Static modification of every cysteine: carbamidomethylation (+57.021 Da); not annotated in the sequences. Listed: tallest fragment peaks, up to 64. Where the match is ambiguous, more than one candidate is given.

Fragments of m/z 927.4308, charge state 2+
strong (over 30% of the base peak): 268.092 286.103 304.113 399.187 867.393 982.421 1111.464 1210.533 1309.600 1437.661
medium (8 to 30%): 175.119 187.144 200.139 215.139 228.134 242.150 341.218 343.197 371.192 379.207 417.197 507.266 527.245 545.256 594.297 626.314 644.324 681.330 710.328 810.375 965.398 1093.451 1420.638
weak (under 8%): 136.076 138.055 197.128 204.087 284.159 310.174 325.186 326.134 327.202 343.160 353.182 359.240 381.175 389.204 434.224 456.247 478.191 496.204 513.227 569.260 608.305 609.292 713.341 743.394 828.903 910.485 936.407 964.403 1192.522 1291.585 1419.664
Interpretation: DSTIQVVEN(+0.98)GESSQGRF
Chance of being right: 99%
Modifications: deamidation on N9 | Elemental formula: C76H120N22O32 | Theoretical neutral mass: 1852.8439 Da | Error: +1.7 ppm | Bond coverage: 12 of 16 | From protein: Uromodulin (UMOD, P07911) | Location: 532-548 | Taxon: Homo sapiens | Neutral mass: 1852.847 Da
Assigned peaks: y11 1210.533, b3-H2O 286.103, y10 1111.464, y9 982.421, y8 867.393, y12 1309.600, b4-H2O 399.187, b3 304.113, y13 1437.661, y6 681.330, int IQ 242.150, b4 417.197, b6 644.324, y13-NH3 1420.638, b5 545.256, int QV 228.134, b6-H2O 626.314, y3 379.207, y5 594.297, int TIQ 343.197, y10-H2O 1093.451, y7 810.375, int QV-CO 200.139, y4 507.266, b5-H2O 527.245, int TI 215.139, int TI-CO 187.144, y9-NH3 965.398, y13-H2O^2+ 710.328, int IQV 341.218, y9-H2O 964.403, int QVV 327.202, int TIQ-H2O 325.186, a4 389.204, int TI-H2O 197.128, y12-H2O 1291.585, y11-H2O 1192.522, int QVVE 456.247, b7 743.394

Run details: The sample under study is from Homo sapiens. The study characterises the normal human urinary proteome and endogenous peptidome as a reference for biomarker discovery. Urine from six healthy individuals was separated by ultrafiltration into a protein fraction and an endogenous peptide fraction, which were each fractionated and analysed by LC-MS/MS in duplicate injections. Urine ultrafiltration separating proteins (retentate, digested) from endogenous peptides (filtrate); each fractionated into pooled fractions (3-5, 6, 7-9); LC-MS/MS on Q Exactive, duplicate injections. Conditions of this sample: material: urine; clinical group: healthy; extract: protein fraction (ultrafiltration retentate, digested); fraction: fraction 3-5; method: LC-MS/MS, Q Exactive. The fragments were produced by HCD.